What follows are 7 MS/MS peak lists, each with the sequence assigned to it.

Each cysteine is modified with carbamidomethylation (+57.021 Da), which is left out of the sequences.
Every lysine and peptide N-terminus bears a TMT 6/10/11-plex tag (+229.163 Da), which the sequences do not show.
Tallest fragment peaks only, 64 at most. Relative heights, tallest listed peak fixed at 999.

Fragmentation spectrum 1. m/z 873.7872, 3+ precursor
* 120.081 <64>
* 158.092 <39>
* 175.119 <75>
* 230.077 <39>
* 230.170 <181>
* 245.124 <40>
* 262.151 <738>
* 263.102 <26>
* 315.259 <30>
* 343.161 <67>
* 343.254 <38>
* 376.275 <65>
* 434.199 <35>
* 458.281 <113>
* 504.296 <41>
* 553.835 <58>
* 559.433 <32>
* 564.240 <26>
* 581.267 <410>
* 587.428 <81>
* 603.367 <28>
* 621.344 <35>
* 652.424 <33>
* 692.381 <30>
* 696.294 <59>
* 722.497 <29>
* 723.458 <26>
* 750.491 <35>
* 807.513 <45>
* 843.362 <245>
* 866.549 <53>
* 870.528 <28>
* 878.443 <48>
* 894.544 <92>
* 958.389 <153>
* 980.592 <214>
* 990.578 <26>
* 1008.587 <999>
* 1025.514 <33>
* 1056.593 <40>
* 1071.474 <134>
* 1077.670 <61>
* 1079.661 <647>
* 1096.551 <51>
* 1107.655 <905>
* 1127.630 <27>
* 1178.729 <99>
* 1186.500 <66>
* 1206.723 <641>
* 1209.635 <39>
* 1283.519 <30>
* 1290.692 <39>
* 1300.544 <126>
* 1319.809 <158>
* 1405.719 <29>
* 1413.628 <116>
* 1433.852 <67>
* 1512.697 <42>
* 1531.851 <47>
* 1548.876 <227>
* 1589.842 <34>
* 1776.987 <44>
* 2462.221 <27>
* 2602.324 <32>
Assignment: KYGSNVVLNDIDFDFGDSR (very strong, 99%)
PTMs: only the fixed ones; Formula: C111[13C]8H181N27[15N]2O37; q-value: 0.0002; Neutral mass: 2618.340 Da
Peak assignments:
* 120.081 <64> imm F
* 158.092 <39> y1-17
* 175.119 <75> y1
* 230.077 <39> internal ND
* 230.170 <181> tag ion
* 245.124 <40> y2-17
* 262.151 <738> y2
* 263.102 <26> internal DF
* 315.259 <30> unknown
* 343.161 <67> internal LND
* 343.254 <38> unknown
* 376.275 <65> unknown
* 434.199 <35> y4
* 458.281 <113> unknown
* 504.296 <41> unknown
* 553.835 <58> unknown
* 559.433 <32> a1
* 564.240 <26> y5-17
* 581.267 <410> y5
* 587.428 <81> b1
* 603.367 <28> unknown
* 621.344 <35> unknown
* 652.424 <33> unknown
* 692.381 <30> unknown
* 696.294 <59> y6
* 722.497 <29> a2
* 723.458 <26> unknown
* 750.491 <35> b2
* 807.513 <45> b3
* 843.362 <245> y7
* 866.549 <53> a4
* 870.528 <28> unknown
* 878.443 <48> unknown
* 894.544 <92> b4
* 958.389 <153> y8
* 980.592 <214> a5
* 990.578 <26> b5-18
* 1008.587 <999> b5
* 1025.514 <33> unknown
* 1056.593 <40> unknown
* 1071.474 <134> y9
* 1077.670 <61> unknown
* 1079.661 <647> a6
* 1096.551 <51> unknown
* 1107.655 <905> b6
* 1127.630 <27> unknown
* 1178.729 <99> a7
* 1186.500 <66> y10
* 1206.723 <641> b7
* 1209.635 <39> unknown
* 1283.519 <30> y11-17
* 1290.692 <39> unknown
* 1300.544 <126> y11
* 1319.809 <158> b8
* 1405.719 <29> unknown
* 1413.628 <116> y12
* 1433.852 <67> b9
* 1512.697 <42> y13
* 1531.851 <47> b10-17
* 1548.876 <227> b10
* 1589.842 <34> unknown
* 1776.987 <44> b12
* 2462.221 <27> unknown
* 2602.324 <32> unknown

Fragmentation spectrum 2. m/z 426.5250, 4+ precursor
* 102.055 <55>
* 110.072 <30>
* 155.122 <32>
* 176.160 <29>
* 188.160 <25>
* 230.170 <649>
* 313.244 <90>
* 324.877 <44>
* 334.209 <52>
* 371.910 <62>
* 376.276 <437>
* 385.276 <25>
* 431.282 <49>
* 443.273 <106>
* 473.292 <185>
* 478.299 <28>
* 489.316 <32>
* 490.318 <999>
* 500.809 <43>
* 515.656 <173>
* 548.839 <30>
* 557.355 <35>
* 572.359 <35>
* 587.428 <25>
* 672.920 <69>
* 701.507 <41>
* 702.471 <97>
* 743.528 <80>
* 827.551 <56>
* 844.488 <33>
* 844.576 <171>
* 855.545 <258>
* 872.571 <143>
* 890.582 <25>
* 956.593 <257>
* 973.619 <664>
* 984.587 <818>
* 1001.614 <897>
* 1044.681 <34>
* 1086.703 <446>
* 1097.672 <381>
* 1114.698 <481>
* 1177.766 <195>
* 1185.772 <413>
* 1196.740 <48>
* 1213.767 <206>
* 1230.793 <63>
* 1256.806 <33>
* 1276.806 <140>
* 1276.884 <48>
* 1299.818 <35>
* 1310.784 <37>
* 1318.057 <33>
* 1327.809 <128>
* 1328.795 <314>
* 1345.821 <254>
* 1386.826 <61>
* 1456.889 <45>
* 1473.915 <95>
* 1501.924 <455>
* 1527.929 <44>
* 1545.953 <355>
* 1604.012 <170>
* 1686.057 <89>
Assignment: KREELVNK (very strong, 99%)
PTMs: only the fixed ones; Formula: C67[13C]12H138N17[15N]3O20; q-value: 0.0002; Neutral mass: 1702.071 Da
Peak assignments:
* 102.055 <55> imm E
* 110.072 <30> unknown
* 155.122 <32> unknown
* 176.160 <29> unknown
* 188.160 <25> unknown
* 230.170 <649> tag ion
* 313.244 <90> unknown
* 324.877 <44> unknown
* 334.209 <52> unknown
* 371.910 <62> unknown
* 376.276 <437> y1
* 385.276 <25> unknown
* 431.282 <49> unknown
* 443.273 <106> b7^3+
* 473.292 <185> y2-17
* 478.299 <28> unknown
* 489.316 <32> unknown
* 490.318 <999> y2
* 500.809 <43> unknown
* 515.656 <173> unknown
* 548.839 <30> unknown
* 557.355 <35> unknown
* 572.359 <35> y3-17
* 587.428 <25> b1
* 672.920 <69> unknown
* 701.507 <41> unknown
* 702.471 <97> y4
* 743.528 <80> b2
* 827.551 <56> unknown
* 844.488 <33> unknown
* 844.576 <171> a3
* 855.545 <258> b3-17
* 872.571 <143> b3
* 890.582 <25> unknown
* 956.593 <257> unknown
* 973.619 <664> a4
* 984.587 <818> b4-17
* 1001.614 <897> b4
* 1044.681 <34> unknown
* 1086.703 <446> a5
* 1097.672 <381> b5-17
* 1114.698 <481> b5
* 1177.766 <195> unknown
* 1185.772 <413> a6
* 1196.740 <48> b6-17
* 1213.767 <206> b6
* 1230.793 <63> unknown
* 1256.806 <33> unknown
* 1276.806 <140> unknown
* 1276.884 <48> unknown
* 1299.818 <35> a7
* 1310.784 <37> b7-17
* 1318.057 <33> unknown
* 1327.809 <128> b7
* 1328.795 <314> unknown
* 1345.821 <254> unknown
* 1386.826 <61> unknown
* 1456.889 <45> unknown
* 1473.915 <95> unknown
* 1501.924 <455> unknown
* 1527.929 <44> unknown
* 1545.953 <355> unknown
* 1604.012 <170> unknown
* 1686.057 <89> unknown

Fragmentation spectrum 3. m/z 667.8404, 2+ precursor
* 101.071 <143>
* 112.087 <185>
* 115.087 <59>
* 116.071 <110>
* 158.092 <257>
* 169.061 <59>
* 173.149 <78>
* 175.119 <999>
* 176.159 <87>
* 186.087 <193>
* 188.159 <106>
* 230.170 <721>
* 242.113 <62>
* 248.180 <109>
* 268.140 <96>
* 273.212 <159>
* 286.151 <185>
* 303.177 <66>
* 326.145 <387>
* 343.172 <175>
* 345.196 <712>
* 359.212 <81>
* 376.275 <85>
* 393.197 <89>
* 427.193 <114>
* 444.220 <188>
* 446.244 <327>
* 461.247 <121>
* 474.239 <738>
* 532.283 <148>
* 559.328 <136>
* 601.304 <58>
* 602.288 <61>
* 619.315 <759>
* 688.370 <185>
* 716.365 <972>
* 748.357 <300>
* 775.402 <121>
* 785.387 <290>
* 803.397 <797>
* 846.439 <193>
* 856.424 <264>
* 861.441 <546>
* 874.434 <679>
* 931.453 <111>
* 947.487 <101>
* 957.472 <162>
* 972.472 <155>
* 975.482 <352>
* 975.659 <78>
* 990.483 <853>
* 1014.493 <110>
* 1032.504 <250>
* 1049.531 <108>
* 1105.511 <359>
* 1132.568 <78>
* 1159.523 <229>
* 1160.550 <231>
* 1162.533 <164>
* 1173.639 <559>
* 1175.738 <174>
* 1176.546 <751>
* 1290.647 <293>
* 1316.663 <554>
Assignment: DELESATGQR (very strong, 99%)
PTMs: only the fixed ones; Formula: C51[13C]4H92N15[15N]O22; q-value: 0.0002; Neutral mass: 1333.666 Da
Peak assignments:
* 101.071 <143> imm Q
* 112.087 <185> imm R-17
* 115.087 <59> unknown
* 116.071 <110> unknown
* 158.092 <257> y1-17
* 169.061 <59> unknown
* 173.149 <78> unknown
* 175.119 <999> y1
* 176.159 <87> unknown
* 186.087 <193> internal GQ
* 188.159 <106> unknown
* 230.170 <721> tag ion
* 242.113 <62> unknown
* 248.180 <109> unknown
* 268.140 <96> unknown
* 273.212 <159> unknown
* 286.151 <185> y2-17
* 303.177 <66> y2
* 326.145 <387> unknown
* 343.172 <175> y3-17
* 345.196 <712> b1
* 359.212 <81> unknown
* 376.275 <85> unknown
* 393.197 <89> unknown
* 427.193 <114> unknown
* 444.220 <188> y4-17
* 446.244 <327> a2
* 461.247 <121> y4
* 474.239 <738> b2
* 532.283 <148> y5
* 559.328 <136> a3
* 601.304 <58> y6-18
* 602.288 <61> y6-17
* 619.315 <759> y6
* 688.370 <185> a4
* 716.365 <972> b4
* 748.357 <300> y7
* 775.402 <121> a5
* 785.387 <290> b5-18
* 803.397 <797> b5
* 846.439 <193> a6
* 856.424 <264> b6-18
* 861.441 <546> y8
* 874.434 <679> b6
* 931.453 <111> unknown
* 947.487 <101> a7
* 957.472 <162> b7-18
* 972.472 <155> y9-18
* 975.482 <352> b7
* 975.659 <78> unknown
* 990.483 <853> y9
* 1014.493 <110> b8-18
* 1032.504 <250> b8
* 1049.531 <108> unknown
* 1105.511 <359> unknown
* 1132.568 <78> unknown
* 1159.523 <229> unknown
* 1160.550 <231> unknown
* 1162.533 <164> unknown
* 1173.639 <559> unknown
* 1175.738 <174> unknown
* 1176.546 <751> unknown
* 1290.647 <293> unknown
* 1316.663 <554> unknown

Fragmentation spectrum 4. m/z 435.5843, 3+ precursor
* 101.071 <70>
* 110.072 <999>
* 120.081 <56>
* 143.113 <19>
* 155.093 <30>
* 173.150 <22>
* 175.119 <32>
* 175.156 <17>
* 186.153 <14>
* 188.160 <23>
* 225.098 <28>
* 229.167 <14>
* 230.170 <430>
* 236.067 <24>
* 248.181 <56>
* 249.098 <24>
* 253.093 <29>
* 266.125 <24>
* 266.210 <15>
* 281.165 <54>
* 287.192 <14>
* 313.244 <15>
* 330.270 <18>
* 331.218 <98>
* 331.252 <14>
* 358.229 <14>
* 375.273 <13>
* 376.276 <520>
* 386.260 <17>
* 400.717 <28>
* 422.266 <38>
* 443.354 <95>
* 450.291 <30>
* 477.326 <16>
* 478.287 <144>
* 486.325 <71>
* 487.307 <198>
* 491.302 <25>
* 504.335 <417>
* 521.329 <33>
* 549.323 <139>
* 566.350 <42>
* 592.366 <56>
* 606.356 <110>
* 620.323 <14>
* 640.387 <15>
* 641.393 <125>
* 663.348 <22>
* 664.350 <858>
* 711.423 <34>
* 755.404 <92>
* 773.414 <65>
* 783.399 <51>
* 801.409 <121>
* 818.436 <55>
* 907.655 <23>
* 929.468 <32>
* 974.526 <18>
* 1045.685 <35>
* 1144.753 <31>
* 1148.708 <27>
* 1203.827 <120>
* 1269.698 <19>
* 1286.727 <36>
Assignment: TFADHQK (very strong, 99%)
PTMs: only the fixed ones; Formula: C53[13C]8H95N13[15N]2O16; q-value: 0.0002; Neutral mass: 1303.731 Da
Peak assignments:
* 101.071 <70> imm Q
* 110.072 <999> imm H
* 120.081 <56> imm F
* 143.113 <19> unknown
* 155.093 <30> unknown
* 173.150 <22> unknown
* 175.119 <32> unknown
* 175.156 <17> unknown
* 186.153 <14> unknown
* 188.160 <23> unknown
* 225.098 <28> internal DH-28
* 229.167 <14> unknown
* 230.170 <430> tag ion
* 236.067 <24> unknown
* 248.181 <56> unknown
* 249.098 <24> unknown
* 253.093 <29> internal DH
* 266.125 <24> internal HQ
* 266.210 <15> unknown
* 281.165 <54> unknown
* 287.192 <14> unknown
* 313.244 <15> unknown
* 330.270 <18> unknown
* 331.218 <98> b1
* 331.252 <14> unknown
* 358.229 <14> unknown
* 375.273 <13> unknown
* 376.276 <520> y1
* 386.260 <17> unknown
* 400.717 <28> unknown
* 422.266 <38> unknown
* 443.354 <95> unknown
* 450.291 <30> a2
* 477.326 <16> unknown
* 478.287 <144> b2
* 486.325 <71> y2-18
* 487.307 <198> y2-17
* 491.302 <25> unknown
* 504.335 <417> y2
* 521.329 <33> a3
* 549.323 <139> b3
* 566.350 <42> unknown
* 592.366 <56> unknown
* 606.356 <110> unknown
* 620.323 <14> unknown
* 640.387 <15> unknown
* 641.393 <125> y3
* 663.348 <22> unknown
* 664.350 <858> b4
* 711.423 <34> unknown
* 755.404 <92> unknown
* 773.414 <65> a5
* 783.399 <51> b5-18
* 801.409 <121> b5
* 818.436 <55> unknown
* 907.655 <23> unknown
* 929.468 <32> b6
* 974.526 <18> y6
* 1045.685 <35> unknown
* 1144.753 <31> unknown
* 1148.708 <27> unknown
* 1203.827 <120> unknown
* 1269.698 <19> unknown
* 1286.727 <36> unknown

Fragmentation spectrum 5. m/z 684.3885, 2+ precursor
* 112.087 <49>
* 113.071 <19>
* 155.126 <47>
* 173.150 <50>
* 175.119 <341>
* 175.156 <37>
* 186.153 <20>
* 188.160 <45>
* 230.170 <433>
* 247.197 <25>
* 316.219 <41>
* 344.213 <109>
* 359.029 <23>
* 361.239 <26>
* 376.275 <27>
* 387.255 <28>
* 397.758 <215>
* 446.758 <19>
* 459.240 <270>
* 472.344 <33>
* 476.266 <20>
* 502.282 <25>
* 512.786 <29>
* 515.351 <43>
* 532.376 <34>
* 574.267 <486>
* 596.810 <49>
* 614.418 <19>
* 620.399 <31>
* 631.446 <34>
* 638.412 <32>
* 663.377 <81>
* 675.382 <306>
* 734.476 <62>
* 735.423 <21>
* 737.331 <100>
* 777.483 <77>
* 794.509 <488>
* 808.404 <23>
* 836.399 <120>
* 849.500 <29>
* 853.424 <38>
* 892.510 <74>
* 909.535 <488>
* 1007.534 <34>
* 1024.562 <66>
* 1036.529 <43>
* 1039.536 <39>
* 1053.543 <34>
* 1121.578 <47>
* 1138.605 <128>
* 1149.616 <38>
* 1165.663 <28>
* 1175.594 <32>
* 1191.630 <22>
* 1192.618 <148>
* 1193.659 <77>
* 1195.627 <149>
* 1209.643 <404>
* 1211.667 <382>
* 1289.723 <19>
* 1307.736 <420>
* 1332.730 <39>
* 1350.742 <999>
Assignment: NDDYVKR (very strong, 99%)
PTMs: only the fixed ones; Formula: C54[13C]8H100N14[15N]2O18; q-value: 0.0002; Neutral mass: 1366.762 Da
Peak assignments:
* 112.087 <49> imm R-17
* 113.071 <19> unknown
* 155.126 <47> unknown
* 173.150 <50> unknown
* 175.119 <341> y1
* 175.156 <37> unknown
* 186.153 <20> unknown
* 188.160 <45> unknown
* 230.170 <433> tag ion
* 247.197 <25> unknown
* 316.219 <41> a1
* 344.213 <109> b1
* 359.029 <23> unknown
* 361.239 <26> unknown
* 376.275 <27> unknown
* 387.255 <28> unknown
* 397.758 <215> y4^2+
* 446.758 <19> y5-17^2+
* 459.240 <270> b2
* 472.344 <33> unknown
* 476.266 <20> unknown
* 502.282 <25> unknown
* 512.786 <29> y6^2+
* 515.351 <43> y2-17
* 532.376 <34> y2
* 574.267 <486> b3
* 596.810 <49> unknown
* 614.418 <19> y3-17
* 620.399 <31> internal YVK
* 631.446 <34> y3
* 638.412 <32> unknown
* 663.377 <81> unknown
* 675.382 <306> prec-18^2+
* 734.476 <62> unknown
* 735.423 <21> internal DYVK
* 737.331 <100> b4
* 777.483 <77> y4-17
* 794.509 <488> y4
* 808.404 <23> a5
* 836.399 <120> b5
* 849.500 <29> unknown
* 853.424 <38> unknown
* 892.510 <74> y5-17
* 909.535 <488> y5
* 1007.534 <34> y6-17
* 1024.562 <66> y6
* 1036.529 <43> unknown
* 1039.536 <39> unknown
* 1053.543 <34> unknown
* 1121.578 <47> unknown
* 1138.605 <128> unknown
* 1149.616 <38> unknown
* 1165.663 <28> a6
* 1175.594 <32> unknown
* 1191.630 <22> unknown
* 1192.618 <148> unknown
* 1193.659 <77> b6
* 1195.627 <149> unknown
* 1209.643 <404> unknown
* 1211.667 <382> unknown
* 1289.723 <19> unknown
* 1307.736 <420> unknown
* 1332.730 <39> unknown
* 1350.742 <999> unknown

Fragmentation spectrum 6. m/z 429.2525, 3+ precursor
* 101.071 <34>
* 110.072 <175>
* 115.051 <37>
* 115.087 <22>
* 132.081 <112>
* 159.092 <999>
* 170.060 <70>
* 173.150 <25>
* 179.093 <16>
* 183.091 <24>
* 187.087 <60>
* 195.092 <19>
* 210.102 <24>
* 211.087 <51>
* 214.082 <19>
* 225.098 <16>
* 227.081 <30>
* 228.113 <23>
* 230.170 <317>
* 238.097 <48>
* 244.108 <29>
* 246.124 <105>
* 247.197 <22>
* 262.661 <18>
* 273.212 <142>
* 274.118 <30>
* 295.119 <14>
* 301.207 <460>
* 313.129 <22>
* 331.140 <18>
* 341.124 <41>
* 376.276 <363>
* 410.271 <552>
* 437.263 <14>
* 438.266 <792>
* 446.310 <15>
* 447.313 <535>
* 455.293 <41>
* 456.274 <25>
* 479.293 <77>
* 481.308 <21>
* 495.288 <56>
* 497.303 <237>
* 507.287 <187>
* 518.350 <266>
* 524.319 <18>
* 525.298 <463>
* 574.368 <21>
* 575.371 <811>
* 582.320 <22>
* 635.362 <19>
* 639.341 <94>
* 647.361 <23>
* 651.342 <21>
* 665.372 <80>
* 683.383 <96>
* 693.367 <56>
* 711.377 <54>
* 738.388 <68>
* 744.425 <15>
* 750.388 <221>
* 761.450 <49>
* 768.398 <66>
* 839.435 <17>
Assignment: AHSWGAAK (very strong, 99%)
PTMs: only the fixed ones; Formula: C53[13C]8H94N14[15N]2O14; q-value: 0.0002; Neutral mass: 1284.736 Da
Peak assignments:
* 101.071 <34> unknown
* 110.072 <175> imm H
* 115.051 <37> unknown
* 115.087 <22> unknown
* 132.081 <112> unknown
* 159.092 <999> imm W
* 170.060 <70> unknown
* 173.150 <25> unknown
* 179.093 <16> unknown
* 183.091 <24> unknown
* 187.087 <60> unknown
* 195.092 <19> unknown
* 210.102 <24> unknown
* 211.087 <51> unknown
* 214.082 <19> unknown
* 225.098 <16> internal HS
* 227.081 <30> unknown
* 228.113 <23> unknown
* 230.170 <317> tag ion
* 238.097 <48> unknown
* 244.108 <29> internal WG
* 246.124 <105> internal SW-28
* 247.197 <22> unknown
* 262.661 <18> unknown
* 273.212 <142> a1
* 274.118 <30> internal SW
* 295.119 <14> unknown
* 301.207 <460> b1
* 313.129 <22> internal SWG-18
* 331.140 <18> internal SWG
* 341.124 <41> unknown
* 376.276 <363> y1
* 410.271 <552> a2
* 437.263 <14> unknown
* 438.266 <792> b2
* 446.310 <15> unknown
* 447.313 <535> y2
* 455.293 <41> unknown
* 456.274 <25> unknown
* 479.293 <77> unknown
* 481.308 <21> unknown
* 495.288 <56> unknown
* 497.303 <237> a3
* 507.287 <187> b3-18
* 518.350 <266> y3
* 524.319 <18> unknown
* 525.298 <463> b3
* 574.368 <21> unknown
* 575.371 <811> y4
* 582.320 <22> unknown
* 635.362 <19> unknown
* 639.341 <94> unknown
* 647.361 <23> unknown
* 651.342 <21> unknown
* 665.372 <80> unknown
* 683.383 <96> a4
* 693.367 <56> b4-18
* 711.377 <54> b4
* 738.388 <68> unknown
* 744.425 <15> y5-17
* 750.388 <221> b5-18
* 761.450 <49> y5
* 768.398 <66> b5
* 839.435 <17> b6

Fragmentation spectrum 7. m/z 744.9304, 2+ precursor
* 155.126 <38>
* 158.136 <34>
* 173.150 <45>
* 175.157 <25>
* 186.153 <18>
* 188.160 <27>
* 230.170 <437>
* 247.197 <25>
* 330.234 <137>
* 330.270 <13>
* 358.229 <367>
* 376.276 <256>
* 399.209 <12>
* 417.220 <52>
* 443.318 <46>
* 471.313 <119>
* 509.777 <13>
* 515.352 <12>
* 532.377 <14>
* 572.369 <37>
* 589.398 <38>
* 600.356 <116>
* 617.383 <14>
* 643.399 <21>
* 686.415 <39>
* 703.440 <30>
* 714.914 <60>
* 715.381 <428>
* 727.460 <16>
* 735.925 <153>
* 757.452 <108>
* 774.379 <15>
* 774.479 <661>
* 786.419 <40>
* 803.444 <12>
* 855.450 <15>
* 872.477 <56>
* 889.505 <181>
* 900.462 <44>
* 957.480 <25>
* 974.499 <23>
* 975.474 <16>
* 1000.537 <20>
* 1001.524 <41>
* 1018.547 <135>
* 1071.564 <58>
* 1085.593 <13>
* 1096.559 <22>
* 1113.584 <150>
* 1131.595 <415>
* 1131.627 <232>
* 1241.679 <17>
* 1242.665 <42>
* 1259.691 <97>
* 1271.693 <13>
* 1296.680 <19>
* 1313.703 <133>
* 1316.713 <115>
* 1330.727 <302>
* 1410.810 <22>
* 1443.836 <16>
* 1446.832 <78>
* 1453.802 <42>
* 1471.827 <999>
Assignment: QIEDANGRK (very strong, 99%)
PTMs: only the fixed ones; Formula: C57[13C]8H111N17[15N]2O20; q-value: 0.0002; Neutral mass: 1487.846 Da
Peak assignments:
* 155.126 <38> unknown
* 158.136 <34> unknown
* 173.150 <45> unknown
* 175.157 <25> unknown
* 186.153 <18> unknown
* 188.160 <27> unknown
* 230.170 <437> tag ion
* 247.197 <25> unknown
* 330.234 <137> a1
* 330.270 <13> unknown
* 358.229 <367> b1
* 376.276 <256> y1
* 399.209 <12> internal ANGR
* 417.220 <52> unknown
* 443.318 <46> a2
* 471.313 <119> b2
* 509.777 <13> y7^2+
* 515.352 <12> y2-17
* 532.377 <14> y2
* 572.369 <37> unknown
* 589.398 <38> y3
* 600.356 <116> b3
* 617.383 <14> unknown
* 643.399 <21> unknown
* 686.415 <39> y4-17
* 703.440 <30> y4
* 714.914 <60> unknown
* 715.381 <428> b4
* 727.460 <16> unknown
* 735.925 <153> prec-18^2+
* 757.452 <108> y5-17
* 774.379 <15> unknown
* 774.479 <661> y5
* 786.419 <40> b5
* 803.444 <12> unknown
* 855.450 <15> unknown
* 872.477 <56> y6-17
* 889.505 <181> y6
* 900.462 <44> b6
* 957.480 <25> b7
* 974.499 <23> unknown
* 975.474 <16> unknown
* 1000.537 <20> y7-18
* 1001.524 <41> y7-17
* 1018.547 <135> y7
* 1071.564 <58> unknown
* 1085.593 <13> a8
* 1096.559 <22> b8-17
* 1113.584 <150> b8
* 1131.595 <415> unknown
* 1131.627 <232> y8
* 1241.679 <17> unknown
* 1242.665 <42> unknown
* 1259.691 <97> unknown
* 1271.693 <13> unknown
* 1296.680 <19> unknown
* 1313.703 <133> unknown
* 1316.713 <115> unknown
* 1330.727 <302> unknown
* 1410.810 <22> unknown
* 1443.836 <16> unknown
* 1446.832 <78> unknown
* 1453.802 <42> unknown
* 1471.827 <999> unknown

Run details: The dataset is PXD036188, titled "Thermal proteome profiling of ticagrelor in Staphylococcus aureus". Species: Staphylococcus aureus. Protease for the digest: trypsin. The peptides were measured on Q Exactive.